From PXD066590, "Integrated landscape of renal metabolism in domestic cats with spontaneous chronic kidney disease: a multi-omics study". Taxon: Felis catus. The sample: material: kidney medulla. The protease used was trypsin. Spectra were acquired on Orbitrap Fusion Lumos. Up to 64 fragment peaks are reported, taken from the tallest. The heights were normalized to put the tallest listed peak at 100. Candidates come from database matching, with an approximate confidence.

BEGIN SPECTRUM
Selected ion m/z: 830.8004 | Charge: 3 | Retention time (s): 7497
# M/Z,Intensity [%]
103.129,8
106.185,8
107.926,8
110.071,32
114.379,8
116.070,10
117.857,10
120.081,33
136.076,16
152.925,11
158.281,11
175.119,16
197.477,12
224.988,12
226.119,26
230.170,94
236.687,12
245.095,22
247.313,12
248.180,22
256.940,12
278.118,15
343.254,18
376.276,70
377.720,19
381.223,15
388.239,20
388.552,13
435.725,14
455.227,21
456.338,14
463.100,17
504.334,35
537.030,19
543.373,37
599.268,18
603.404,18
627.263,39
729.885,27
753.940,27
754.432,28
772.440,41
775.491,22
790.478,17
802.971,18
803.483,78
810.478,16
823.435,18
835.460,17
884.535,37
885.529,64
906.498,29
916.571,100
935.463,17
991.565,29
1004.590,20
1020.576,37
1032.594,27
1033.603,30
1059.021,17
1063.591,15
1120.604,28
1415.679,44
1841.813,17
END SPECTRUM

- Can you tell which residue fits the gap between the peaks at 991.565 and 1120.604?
  With a residue mass of 129.043, glutamate (E) matches the gap of 129.039.

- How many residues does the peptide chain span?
  It has 18 residues.

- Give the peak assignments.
  y1 +K(tmt) (376.276) | y2 +Q (504.334) | y3 +V (603.404) | y7 (991.565) | y8 +E (1120.604) | b1 +(tmt)-L (343.254) | b2 +L (456.338) | b3 +S (543.373) | b5 +PY (803.483) | b6 +I (916.571) | a5 (775.491) | int. PQTQ (455.227) | immonium Y (136.076) | intact tag (230.170)

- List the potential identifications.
  #1 (tmt)-LLSPYIPQTQETESAVQK(tmt) - 99%